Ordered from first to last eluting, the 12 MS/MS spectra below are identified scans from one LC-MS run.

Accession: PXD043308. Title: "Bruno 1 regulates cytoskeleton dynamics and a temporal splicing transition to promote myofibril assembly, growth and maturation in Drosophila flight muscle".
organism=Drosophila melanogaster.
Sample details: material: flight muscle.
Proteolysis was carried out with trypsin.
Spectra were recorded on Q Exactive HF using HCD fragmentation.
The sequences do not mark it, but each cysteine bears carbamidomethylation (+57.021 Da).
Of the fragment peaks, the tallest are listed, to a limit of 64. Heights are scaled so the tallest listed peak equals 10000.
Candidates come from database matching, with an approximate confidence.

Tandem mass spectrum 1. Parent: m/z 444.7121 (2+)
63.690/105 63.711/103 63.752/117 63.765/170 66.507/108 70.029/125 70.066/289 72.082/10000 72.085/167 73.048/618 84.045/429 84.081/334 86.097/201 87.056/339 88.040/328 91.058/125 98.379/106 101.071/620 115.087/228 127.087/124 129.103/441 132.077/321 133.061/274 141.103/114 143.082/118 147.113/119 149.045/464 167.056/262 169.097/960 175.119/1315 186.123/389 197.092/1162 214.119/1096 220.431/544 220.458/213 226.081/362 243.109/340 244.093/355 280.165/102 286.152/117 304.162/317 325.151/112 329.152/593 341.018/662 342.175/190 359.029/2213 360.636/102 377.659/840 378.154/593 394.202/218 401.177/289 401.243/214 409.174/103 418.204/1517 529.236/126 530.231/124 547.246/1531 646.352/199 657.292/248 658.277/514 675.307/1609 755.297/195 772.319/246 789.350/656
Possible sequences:
1. VNQENER (very high, 99%)
PTMs: none; Mass error: -0.1 ppm; Backbone bonds with an ion: 6 of 6; Protein's organism: Drosophila melanogaster
Labelled peaks:
63.690/105[?] 63.711/103[?] 63.752/117[?] 63.765/170[?] 66.507/108[?] 70.029/125[?] 70.066/289[?] 72.082/10000[V immonium] 72.085/167[?] 73.048/618[?] 84.045/429[E-H2O immonium] 84.081/334[?] 86.097/201[?] 87.056/339[N immonium] 88.040/328[?] 91.058/125[?] 98.379/106[?] 101.071/620[Q immonium] 115.087/228[?] 127.087/124[?] 129.103/441[?] 132.077/321[?] 133.061/274[?] 141.103/114[?] 143.082/118[?] 147.113/119[?] 149.045/464[?] 167.056/262[?] 169.097/960[?] 175.119/1315[y1] 186.123/389[a2] 197.092/1162[b2-NH3] 214.119/1096[b2] 220.431/544[?] 220.458/213[?] 226.081/362[internal EN-H2O] 243.109/340[internal NQ] 244.093/355[internal EN] 280.165/102[?] 286.152/117[y2-H2O] 304.162/317[y2] 325.151/112[b3-NH3] 329.152/593[y5-H2O++] 341.018/662[?] 342.175/190[b3] 359.029/2213[?] 360.636/102[?] 377.659/840[?] 378.154/593[?] 394.202/218[?] 401.177/289[y3-NH3] 401.243/214[?] 409.174/103[?] 418.204/1517[y3] 529.236/126[y4-H2O] 530.231/124[?] 547.246/1531[y4] 646.352/199[?] 657.292/248[y5-H2O] 658.277/514[y5-NH3] 675.307/1609[y5] 755.297/195[?] 772.319/246[y6-NH3] 789.350/656[y6]

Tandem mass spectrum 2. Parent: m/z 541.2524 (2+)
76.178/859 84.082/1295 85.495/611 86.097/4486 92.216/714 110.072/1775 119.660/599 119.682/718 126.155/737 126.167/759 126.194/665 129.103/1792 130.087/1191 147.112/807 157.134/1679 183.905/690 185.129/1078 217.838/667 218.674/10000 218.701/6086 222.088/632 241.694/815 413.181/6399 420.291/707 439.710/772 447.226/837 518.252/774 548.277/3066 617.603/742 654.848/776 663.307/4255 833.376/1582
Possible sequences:
1. LASM[Oxidation]DTASNR (high, 90%)
PTMs: oxidation on M4; Mass error: +3.0 ppm; Backbone bonds with an ion: 4 of 9; Protein's organism: Drosophila melanogaster
Labelled peaks:
76.178/859[?] 84.082/1295[?] 85.495/611[?] 86.097/4486[L/I immonium] 92.216/714[?] 110.072/1775[?] 119.660/599[?] 119.682/718[?] 126.155/737[?] 126.167/759[?] 126.194/665[?] 129.103/1792[?] 130.087/1191[?] 147.112/807[?] 157.134/1679[a2] 183.905/690[?] 185.129/1078[b2] 217.838/667[?] 218.674/10000[?] 218.701/6086[?] 222.088/632[?] 241.694/815[?] 413.181/6399[?] 420.291/707[?] 439.710/772[?] 447.226/837[y4] 518.252/774[?] 548.277/3066[y5] 617.603/742[?] 654.848/776[?] 663.307/4255[y6] 833.376/1582[y8-CH4SO]

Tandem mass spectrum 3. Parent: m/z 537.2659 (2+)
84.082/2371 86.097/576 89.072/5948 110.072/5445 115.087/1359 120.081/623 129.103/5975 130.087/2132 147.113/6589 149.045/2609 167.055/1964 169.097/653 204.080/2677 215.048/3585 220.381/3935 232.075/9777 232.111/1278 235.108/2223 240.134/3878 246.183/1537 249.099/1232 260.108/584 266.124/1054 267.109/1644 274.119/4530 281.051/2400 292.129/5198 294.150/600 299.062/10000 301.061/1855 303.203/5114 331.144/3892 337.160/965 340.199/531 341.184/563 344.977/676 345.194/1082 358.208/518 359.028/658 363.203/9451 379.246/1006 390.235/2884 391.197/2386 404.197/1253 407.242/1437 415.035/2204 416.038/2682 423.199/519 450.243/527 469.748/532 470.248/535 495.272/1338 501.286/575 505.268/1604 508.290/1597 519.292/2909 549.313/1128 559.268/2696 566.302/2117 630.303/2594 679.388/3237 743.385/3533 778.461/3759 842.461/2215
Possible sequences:
1. ACVLAHQM[Oxidation]K (very high, 99%)
PTMs: oxidation on M8; Mass error: +1.4 ppm; Backbone bonds with an ion: 6 of 8; Protein's organism: Drosophila melanogaster
Labelled peaks:
84.082/2371[K-NH3 immonium] 86.097/576[L/I immonium] 89.072/5948[?] 110.072/5445[H immonium] 115.087/1359[?] 120.081/623[?] 129.103/5975[y1-H2O] 130.087/2132[y1-NH3] 147.113/6589[y1] 149.045/2609[?] 167.055/1964[?] 169.097/653[?] 204.080/2677[a2] 215.048/3585[?] 220.381/3935[?] 232.075/9777[b2] 232.111/1278[?] 235.108/2223[?] 240.134/3878[?] 246.183/1537[?] 249.099/1232[?] 260.108/584[?] 266.124/1054[?] 267.109/1644[?] 274.119/4530[?] 281.051/2400[?] 292.129/5198[?] 294.150/600[y2] 299.062/10000[?] 301.061/1855[?] 303.203/5114[?] 331.144/3892[b3] 337.160/965[internal AHQ] 340.199/531[?] 341.184/563[?] 344.977/676[?] 345.194/1082[?] 358.208/518[y3-CH4SO] 359.028/658[?] 363.203/9451[?] 379.246/1006[?] 390.235/2884[?] 391.197/2386[?] 404.197/1253[y3-H2O] 407.242/1437[?] 415.035/2204[?] 416.038/2682[?] 423.199/519[?] 450.243/527[internal LAHQ] 469.748/532[?] 470.248/535[?] 495.272/1338[y4-CH4SO] 501.286/575[?] 505.268/1604[precursor-CH4SO++] 508.290/1597[?] 519.292/2909[?] 549.313/1128[?] 559.268/2696[y4] 566.302/2117[y5-CH4SO] 630.303/2594[y5] 679.388/3237[y6-CH4SO] 743.385/3533[y6] 778.461/3759[y7-CH4SO] 842.461/2215[y7]

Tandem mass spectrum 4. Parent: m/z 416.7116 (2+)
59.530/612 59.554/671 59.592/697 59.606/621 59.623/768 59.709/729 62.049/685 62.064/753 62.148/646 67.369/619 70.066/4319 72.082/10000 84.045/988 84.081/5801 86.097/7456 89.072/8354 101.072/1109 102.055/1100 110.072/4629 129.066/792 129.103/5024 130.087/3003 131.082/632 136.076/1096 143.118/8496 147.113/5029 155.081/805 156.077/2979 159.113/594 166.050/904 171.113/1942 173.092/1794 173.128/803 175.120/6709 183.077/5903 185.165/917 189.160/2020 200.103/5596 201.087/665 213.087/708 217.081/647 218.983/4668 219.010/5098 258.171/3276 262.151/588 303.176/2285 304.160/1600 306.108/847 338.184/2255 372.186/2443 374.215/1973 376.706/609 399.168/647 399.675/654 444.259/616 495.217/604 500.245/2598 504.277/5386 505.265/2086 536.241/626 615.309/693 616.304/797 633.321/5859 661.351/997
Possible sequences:
1. AQESLER (high, 90%)
PTMs: none; Mass error: +0.0 ppm; Backbone bonds with an ion: 4 of 6
Labelled peaks:
59.530/612[?] 59.554/671[?] 59.592/697[?] 59.606/621[?] 59.623/768[?] 59.709/729[?] 62.049/685[?] 62.064/753[?] 62.148/646[?] 67.369/619[?] 70.066/4319[?] 72.082/10000[?] 84.045/988[E-H2O immonium] 84.081/5801[?] 86.097/7456[L/I immonium] 89.072/8354[?] 101.072/1109[Q immonium] 102.055/1100[E immonium] 110.072/4629[?] 129.066/792[?] 129.103/5024[?] 130.087/3003[?] 131.082/632[?] 136.076/1096[?] 143.118/8496[?] 147.113/5029[?] 155.081/805[?] 156.077/2979[?] 159.113/594[?] 166.050/904[?] 171.113/1942[?] 173.092/1794[?] 173.128/803[?] 175.120/6709[y1] 183.077/5903[b2-NH3] 185.165/917[?] 189.160/2020[?] 200.103/5596[b2] 201.087/665[?] 213.087/708[?] 217.081/647[?] 218.983/4668[?] 219.010/5098[?] 258.171/3276[?] 262.151/588[?] 303.176/2285[?] 304.160/1600[y2] 306.108/847[?] 338.184/2255[?] 372.186/2443[y6-H2O++] 374.215/1973[?] 376.706/609[?] 399.168/647[?] 399.675/654[?] 444.259/616[?] 495.217/604[?] 500.245/2598[?] 504.277/5386[y4] 505.265/2086[?] 536.241/626[?] 615.309/693[y5-H2O] 616.304/797[?] 633.321/5859[y5] 661.351/997[?]

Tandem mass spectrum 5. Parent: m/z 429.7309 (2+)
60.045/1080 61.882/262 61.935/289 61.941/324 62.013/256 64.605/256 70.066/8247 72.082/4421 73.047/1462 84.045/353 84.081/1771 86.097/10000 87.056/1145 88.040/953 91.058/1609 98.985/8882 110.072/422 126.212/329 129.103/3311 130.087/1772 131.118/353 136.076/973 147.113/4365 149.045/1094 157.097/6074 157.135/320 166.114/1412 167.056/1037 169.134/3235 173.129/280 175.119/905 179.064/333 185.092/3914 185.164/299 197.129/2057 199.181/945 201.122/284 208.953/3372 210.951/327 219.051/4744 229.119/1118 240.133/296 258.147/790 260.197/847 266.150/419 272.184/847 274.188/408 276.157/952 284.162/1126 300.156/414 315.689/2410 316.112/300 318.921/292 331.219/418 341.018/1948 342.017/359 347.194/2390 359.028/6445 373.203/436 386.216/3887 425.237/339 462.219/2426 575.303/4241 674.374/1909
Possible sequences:
1. SPVIDAEK (very high, 99%)
PTMs: none; Mass error: -2.6 ppm; Backbone bonds with an ion: 7 of 7; Protein's organism: Drosophila melanogaster
Labelled peaks:
60.045/1080[a1] 61.882/262[?] 61.935/289[?] 61.941/324[?] 62.013/256[?] 64.605/256[?] 70.066/8247[P immonium] 72.082/4421[V immonium] 73.047/1462[?] 84.045/353[E-H2O immonium] 84.081/1771[K-NH3 immonium] 86.097/10000[L/I immonium] 87.056/1145[?] 88.040/953[D immonium] 91.058/1609[?] 98.985/8882[?] 110.072/422[?] 126.212/329[?] 129.103/3311[y1-H2O] 130.087/1772[y1-NH3] 131.118/353[?] 136.076/973[?] 147.113/4365[y1] 149.045/1094[?] 157.097/6074[a2] 157.135/320[?] 166.114/1412[?] 167.056/1037[?] 169.134/3235[internal PV-CO] 173.129/280[?] 175.119/905[?] 179.064/333[?] 185.092/3914[b2] 185.164/299[?] 197.129/2057[internal PV] 199.181/945[?] 201.122/284[internal ID-CO] 208.953/3372[?] 210.951/327[?] 219.051/4744[?] 229.119/1118[internal ID] 240.133/296[?] 258.147/790[y2-H2O] 260.197/847[?] 266.150/419[b3-H2O] 272.184/847[?] 274.188/408[?] 276.157/952[y2] 284.162/1126[b3] 300.156/414[internal IDA] 315.689/2410[?] 316.112/300[internal DAE] 318.921/292[?] 331.219/418[?] 341.018/1948[?] 342.017/359[?] 347.194/2390[y3] 359.028/6445[?] 373.203/436[?] 386.216/3887[y7++] 425.237/339[internal PVID] 462.219/2426[y4] 575.303/4241[y5] 674.374/1909[y6]

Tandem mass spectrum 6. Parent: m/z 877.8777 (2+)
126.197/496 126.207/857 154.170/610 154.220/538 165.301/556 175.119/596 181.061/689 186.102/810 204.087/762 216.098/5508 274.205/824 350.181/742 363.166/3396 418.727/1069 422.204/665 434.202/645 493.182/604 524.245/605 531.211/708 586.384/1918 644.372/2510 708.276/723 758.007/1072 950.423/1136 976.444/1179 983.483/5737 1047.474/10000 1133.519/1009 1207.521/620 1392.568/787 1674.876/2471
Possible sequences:
1. SQFANCPPSSEQM[Oxidation]QK (very high, 99%)
PTMs: oxidation on M13; Mass error: +0.5 ppm; Backbone bonds with an ion: 6 of 14; Protein's organism: Drosophila melanogaster
Labelled peaks:
126.197/496[?] 126.207/857[?] 154.170/610[?] 154.220/538[?] 165.301/556[?] 175.119/596[?] 181.061/689[?] 186.102/810[?] 204.087/762[?] 216.098/5508[b2] 274.205/824[?] 350.181/742[?] 363.166/3396[b3] 418.727/1069[?] 422.204/665[y3] 434.202/645[b4] 493.182/604[internal FANC] 524.245/605[y9++] 531.211/708[?] 586.384/1918[?] 644.372/2510[?] 708.276/723[b6] 758.007/1072[?] 950.423/1136[y8] 976.444/1179[?] 983.483/5737[y9-CH4SO] 1047.474/10000[y9] 1133.519/1009[?] 1207.521/620[?] 1392.568/787[?] 1674.876/2471[?]

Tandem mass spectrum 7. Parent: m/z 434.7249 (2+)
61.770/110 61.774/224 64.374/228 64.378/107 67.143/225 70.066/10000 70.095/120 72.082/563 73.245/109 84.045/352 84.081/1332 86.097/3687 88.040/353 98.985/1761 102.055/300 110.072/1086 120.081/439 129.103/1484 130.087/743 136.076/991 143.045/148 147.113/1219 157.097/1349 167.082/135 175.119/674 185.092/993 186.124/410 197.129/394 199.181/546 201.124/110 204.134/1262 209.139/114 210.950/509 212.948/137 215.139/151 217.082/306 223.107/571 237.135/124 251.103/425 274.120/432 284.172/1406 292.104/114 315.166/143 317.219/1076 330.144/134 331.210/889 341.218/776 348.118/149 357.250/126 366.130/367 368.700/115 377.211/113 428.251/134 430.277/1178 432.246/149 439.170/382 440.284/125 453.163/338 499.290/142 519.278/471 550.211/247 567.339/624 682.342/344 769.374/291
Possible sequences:
1. DWHVGVR (very high, 98%)
PTMs: none; Mass error: +0.1 ppm; Backbone bonds with an ion: 5 of 6; Protein's organism: Drosophila melanogaster
Labelled peaks:
61.770/110[?] 61.774/224[?] 64.374/228[?] 64.378/107[?] 67.143/225[?] 70.066/10000[?] 70.095/120[?] 72.082/563[V immonium] 73.245/109[?] 84.045/352[?] 84.081/1332[?] 86.097/3687[?] 88.040/353[a1] 98.985/1761[?] 102.055/300[?] 110.072/1086[H immonium] 120.081/439[?] 129.103/1484[?] 130.087/743[?] 136.076/991[?] 143.045/148[?] 147.113/1219[?] 157.097/1349[?] 167.082/135[?] 175.119/674[y1] 185.092/993[?] 186.124/410[?] 197.129/394[?] 199.181/546[?] 201.124/110[?] 204.134/1262[?] 209.139/114[?] 210.950/509[?] 212.948/137[?] 215.139/151[?] 217.082/306[?] 223.107/571[?] 237.135/124[?] 251.103/425[?] 274.120/432[a2] 284.172/1406[y5++] 292.104/114[?] 315.166/143[?] 317.219/1076[?] 330.144/134[?] 331.210/889[y3] 341.218/776[?] 348.118/149[?] 357.250/126[?] 366.130/367[?] 368.700/115[y6-NH3++] 377.211/113[y6++] 428.251/134[?] 430.277/1178[y4] 432.246/149[?] 439.170/382[b3] 440.284/125[?] 453.163/338[?] 499.290/142[?] 519.278/471[?] 550.211/247[?] 567.339/624[y5] 682.342/344[?] 769.374/291[?]

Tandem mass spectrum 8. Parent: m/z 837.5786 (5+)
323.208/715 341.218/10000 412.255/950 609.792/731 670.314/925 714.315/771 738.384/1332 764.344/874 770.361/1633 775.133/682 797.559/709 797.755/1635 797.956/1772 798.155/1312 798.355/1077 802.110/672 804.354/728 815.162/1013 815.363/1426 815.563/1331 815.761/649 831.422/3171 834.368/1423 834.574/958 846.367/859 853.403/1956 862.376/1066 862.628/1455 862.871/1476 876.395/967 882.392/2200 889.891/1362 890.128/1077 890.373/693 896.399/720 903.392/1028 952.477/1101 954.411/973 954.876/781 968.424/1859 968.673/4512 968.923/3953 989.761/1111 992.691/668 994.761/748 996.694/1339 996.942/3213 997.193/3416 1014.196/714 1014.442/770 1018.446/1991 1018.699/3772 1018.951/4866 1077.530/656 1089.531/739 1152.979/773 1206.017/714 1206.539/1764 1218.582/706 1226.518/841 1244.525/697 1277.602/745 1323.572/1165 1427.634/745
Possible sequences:
1. ISLGEEHGHLEHAEPHYETHESHGHDEHVDYYAPPK (high, 90%)
PTMs: none; Mass error: +2.0 ppm; Backbone bonds with an ion: 13 of 35; Protein's organism: Drosophila melanogaster
Labelled peaks:
323.208/715[y3-H2O] 341.218/10000[y3] 412.255/950[y4] 609.792/731[y10++] 670.314/925[b12++] 714.315/771[?] 738.384/1332[y6] 764.344/874[y13++] 770.361/1633[b14++] 775.133/682[?] 797.559/709[?] 797.755/1635[?] 797.956/1772[?] 798.155/1312[?] 798.355/1077[?] 802.110/672[?] 804.354/728[y20+++] 815.162/1013[?] 815.363/1426[?] 815.563/1331[?] 815.761/649[?] 831.422/3171[?] 834.368/1423[?] 834.574/958[?] 846.367/859[?] 853.403/1956[y7] 862.376/1066[?] 862.628/1455[?] 862.871/1476[?] 876.395/967[y15++] 882.392/2200[y22+++] 889.891/1362[?] 890.128/1077[?] 890.373/693[?] 896.399/720[?] 903.392/1028[?] 952.477/1101[y8] 954.411/973[?] 954.876/781[?] 968.424/1859[?] 968.673/4512[?] 968.923/3953[?] 989.761/1111[?] 992.691/668[?] 994.761/748[y25+++] 996.694/1339[?] 996.942/3213[?] 997.193/3416[?] 1014.196/714[?] 1014.442/770[?] 1018.446/1991[?] 1018.699/3772[?] 1018.951/4866[?] 1077.530/656[?] 1089.531/739[y9] 1152.979/773[?] 1206.017/714[y20++] 1206.539/1764[?] 1218.582/706[y10] 1226.518/841[?] 1244.525/697[?] 1277.602/745[?] 1323.572/1165[?] 1427.634/745[?]

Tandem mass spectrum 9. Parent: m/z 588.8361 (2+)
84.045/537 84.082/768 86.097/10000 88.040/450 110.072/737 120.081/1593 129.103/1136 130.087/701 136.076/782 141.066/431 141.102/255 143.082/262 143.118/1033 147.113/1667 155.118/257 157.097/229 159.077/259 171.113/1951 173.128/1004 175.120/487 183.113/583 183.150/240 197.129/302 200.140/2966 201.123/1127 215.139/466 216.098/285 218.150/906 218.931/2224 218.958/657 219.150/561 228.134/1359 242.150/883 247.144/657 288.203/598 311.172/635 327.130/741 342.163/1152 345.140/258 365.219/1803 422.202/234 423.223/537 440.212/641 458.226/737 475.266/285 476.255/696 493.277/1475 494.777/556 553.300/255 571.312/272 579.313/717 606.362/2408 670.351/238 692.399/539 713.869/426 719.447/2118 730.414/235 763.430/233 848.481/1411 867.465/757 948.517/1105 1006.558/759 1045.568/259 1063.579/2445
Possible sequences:
1. LGGTEIIQFAK (very high, 99%)
PTMs: none; Mass error: +2.2 ppm; Backbone bonds with an ion: 10 of 10
Labelled peaks:
84.045/537[E-H2O immonium] 84.082/768[K-NH3 immonium] 86.097/10000[L/I immonium] 88.040/450[?] 110.072/737[?] 120.081/1593[F immonium] 129.103/1136[y1-H2O] 130.087/701[y1-NH3] 136.076/782[?] 141.066/431[internal GT-H2O] 141.102/255[?] 143.082/262[?] 143.118/1033[a2] 147.113/1667[y1] 155.118/257[?] 157.097/229[?] 159.077/259[internal GT] 171.113/1951[b2] 173.128/1004[?] 175.120/487[?] 183.113/583[?] 183.150/240[?] 197.129/302[?] 200.140/2966[a3] 201.123/1127[y2-NH3] 215.139/466[?] 216.098/285[internal GGT] 218.150/906[y2] 218.931/2224[?] 218.958/657[?] 219.150/561[?] 228.134/1359[b3] 242.150/883[internal IQ] 247.144/657[?] 288.203/598[?] 311.172/635[b4-H2O] 327.130/741[?] 342.163/1152[?] 345.140/258[internal GGTE] 365.219/1803[y3] 422.202/234[?] 423.223/537[?] 440.212/641[b5-H2O] 458.226/737[b5] 475.266/285[y8++] 476.255/696[y4-NH3] 493.277/1475[y4] 494.777/556[y9-H2O++] 553.300/255[b6-H2O] 571.312/272[b6] 579.313/717[?] 606.362/2408[y5] 670.351/238[?] 692.399/539[?] 713.869/426[?] 719.447/2118[y6] 730.414/235[?] 763.430/233[?] 848.481/1411[y7] 867.465/757[?] 948.517/1105[?] 1006.558/759[y9] 1045.568/259[y10-H2O] 1063.579/2445[y10]

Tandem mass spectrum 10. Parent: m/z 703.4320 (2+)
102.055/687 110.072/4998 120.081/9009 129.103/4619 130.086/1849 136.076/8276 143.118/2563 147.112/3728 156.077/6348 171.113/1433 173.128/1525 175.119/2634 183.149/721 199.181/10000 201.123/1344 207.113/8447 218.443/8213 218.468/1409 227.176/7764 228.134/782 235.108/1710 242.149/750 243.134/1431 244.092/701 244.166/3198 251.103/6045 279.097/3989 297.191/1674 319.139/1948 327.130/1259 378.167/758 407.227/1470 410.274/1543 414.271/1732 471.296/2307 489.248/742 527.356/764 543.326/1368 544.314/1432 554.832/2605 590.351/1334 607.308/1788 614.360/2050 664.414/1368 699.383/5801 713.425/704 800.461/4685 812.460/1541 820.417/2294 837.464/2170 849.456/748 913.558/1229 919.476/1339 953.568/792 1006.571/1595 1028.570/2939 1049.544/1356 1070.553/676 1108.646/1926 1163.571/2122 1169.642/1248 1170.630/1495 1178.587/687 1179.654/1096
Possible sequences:
1. LLAPAKLPLGLYH (very high, 99%)
PTMs: none; Mass error: +0.1 ppm; Backbone bonds with an ion: 7 of 12
Labelled peaks:
102.055/687[?] 110.072/4998[H immonium] 120.081/9009[?] 129.103/4619[?] 130.086/1849[?] 136.076/8276[Y immonium] 143.118/2563[?] 147.112/3728[?] 156.077/6348[y1] 171.113/1433[?] 173.128/1525[?] 175.119/2634[?] 183.149/721[?] 199.181/10000[a2] 201.123/1344[?] 207.113/8447[?] 218.443/8213[?] 218.468/1409[?] 227.176/7764[b2] 228.134/782[?] 235.108/1710[?] 242.149/750[?] 243.134/1431[?] 244.092/701[?] 244.166/3198[?] 251.103/6045[?] 279.097/3989[?] 297.191/1674[internal PAK] 319.139/1948[y2] 327.130/1259[?] 378.167/758[?] 407.227/1470[?] 410.274/1543[internal PAKL] 414.271/1732[?] 471.296/2307[?] 489.248/742[y4] 527.356/764[?] 543.326/1368[?] 544.314/1432[internal PLGLY] 554.832/2605[y10++] 590.351/1334[y11++] 607.308/1788[?] 614.360/2050[?] 664.414/1368[?] 699.383/5801[y6] 713.425/704[?] 800.461/4685[?] 812.460/1541[y7] 820.417/2294[?] 837.464/2170[?] 849.456/748[?] 913.558/1229[?] 919.476/1339[?] 953.568/792[?] 1006.571/1595[?] 1028.570/2939[?] 1049.544/1356[?] 1070.553/676[?] 1108.646/1926[y10] 1163.571/2122[?] 1169.642/1248[?] 1170.630/1495[?] 1178.587/687[?] 1179.654/1096[?]
Further peaks fit a co-eluting peptide: DYVDISVAVATPR/2 at m/z 703.37, with y1 175.119 | b2 279.097 | b3 378.167 | y5 543.326 | y6 614.360 | y8 800.461 | y10 1028.570

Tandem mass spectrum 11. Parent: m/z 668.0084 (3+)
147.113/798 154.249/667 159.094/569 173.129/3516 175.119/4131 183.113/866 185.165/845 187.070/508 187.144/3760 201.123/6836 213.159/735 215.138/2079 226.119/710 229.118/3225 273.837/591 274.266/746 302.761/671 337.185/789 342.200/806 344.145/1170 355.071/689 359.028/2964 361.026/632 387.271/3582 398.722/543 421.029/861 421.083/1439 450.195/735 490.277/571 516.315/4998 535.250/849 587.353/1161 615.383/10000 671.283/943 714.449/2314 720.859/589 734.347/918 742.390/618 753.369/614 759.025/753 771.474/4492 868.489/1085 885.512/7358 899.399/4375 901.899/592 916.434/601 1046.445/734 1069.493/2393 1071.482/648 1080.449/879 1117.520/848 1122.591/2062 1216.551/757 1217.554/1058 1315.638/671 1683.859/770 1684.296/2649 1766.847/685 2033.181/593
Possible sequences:
1. DLGIHSEM[Oxidation]FANGVVELVR (very high, 99%)
PTMs: oxidation on M8; Mass error: +2.2 ppm; Backbone bonds with an ion: 9 of 17; Protein's organism: Drosophila melanogaster
Labelled peaks:
147.113/798[?] 154.249/667[?] 159.094/569[?] 173.129/3516[?] 175.119/4131[y1] 183.113/866[?] 185.165/845[internal LV-CO] 187.070/508[?] 187.144/3760[?] 201.123/6836[a2] 213.159/735[internal LV] 215.138/2079[?] 226.119/710[?] 229.118/3225[b2] 273.837/591[?] 274.266/746[?] 302.761/671[?] 337.185/789[?] 342.200/806[internal VEL] 344.145/1170[?] 355.071/689[?] 359.028/2964[?] 361.026/632[?] 387.271/3582[y3] 398.722/543[?] 421.029/861[?] 421.083/1439[?] 450.195/735[b8++] 490.277/571[?] 516.315/4998[y4] 535.250/849[?] 587.353/1161[?] 615.383/10000[y5] 671.283/943[?] 714.449/2314[y6] 720.859/589[?] 734.347/918[b7-H2O] 742.390/618[?] 753.369/614[?] 759.025/753[?] 771.474/4492[y7] 868.489/1085[y8-NH3] 885.512/7358[y8] 899.399/4375[b8] 901.899/592[?] 916.434/601[?] 1046.445/734[?] 1069.493/2393[?] 1071.482/648[?] 1080.449/879[?] 1117.520/848[?] 1122.591/2062[?] 1216.551/757[?] 1217.554/1058[?] 1315.638/671[?] 1683.859/770[?] 1684.296/2649[?] 1766.847/685[?] 2033.181/593[?]

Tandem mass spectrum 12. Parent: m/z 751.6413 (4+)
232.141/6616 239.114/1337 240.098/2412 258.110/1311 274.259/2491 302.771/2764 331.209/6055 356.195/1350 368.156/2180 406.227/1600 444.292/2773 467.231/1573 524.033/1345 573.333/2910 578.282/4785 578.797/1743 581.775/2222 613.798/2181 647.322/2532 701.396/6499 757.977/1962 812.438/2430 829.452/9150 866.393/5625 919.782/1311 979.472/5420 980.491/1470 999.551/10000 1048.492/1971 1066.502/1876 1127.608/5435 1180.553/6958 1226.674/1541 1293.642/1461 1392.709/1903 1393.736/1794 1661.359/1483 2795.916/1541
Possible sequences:
1. IEEHELDLSNLVEQQVQGIQQEIVGR (very high, 99%)
PTMs: none; Mass error: +1.7 ppm; Backbone bonds with an ion: 15 of 25; Protein's organism: Drosophila melanogaster
Labelled peaks:
232.141/6616[y2] 239.114/1337[?] 240.098/2412[internal EQ-H2O] 258.110/1311[internal EQ] 274.259/2491[?] 302.771/2764[?] 331.209/6055[y3] 356.195/1350[internal QQV] 368.156/2180[?] 406.227/1600[y7-H2O++] 444.292/2773[y4] 467.231/1573[?] 524.033/1345[?] 573.333/2910[y5] 578.282/4785[?] 578.797/1743[?] 581.775/2222[b10-H2O++] 613.798/2181[?] 647.322/2532[b11++] 701.396/6499[y6] 757.977/1962[?] 812.438/2430[y7-NH3] 829.452/9150[y7] 866.393/5625[b7] 919.782/1311[?] 979.472/5420[b8] 980.491/1470[?] 999.551/10000[y9] 1048.492/1971[b9-H2O] 1066.502/1876[b9] 1127.608/5435[y10] 1180.553/6958[b10] 1226.674/1541[y11] 1293.642/1461[b11] 1392.709/1903[b12] 1393.736/1794[?] 1661.359/1483[?] 2795.916/1541[?]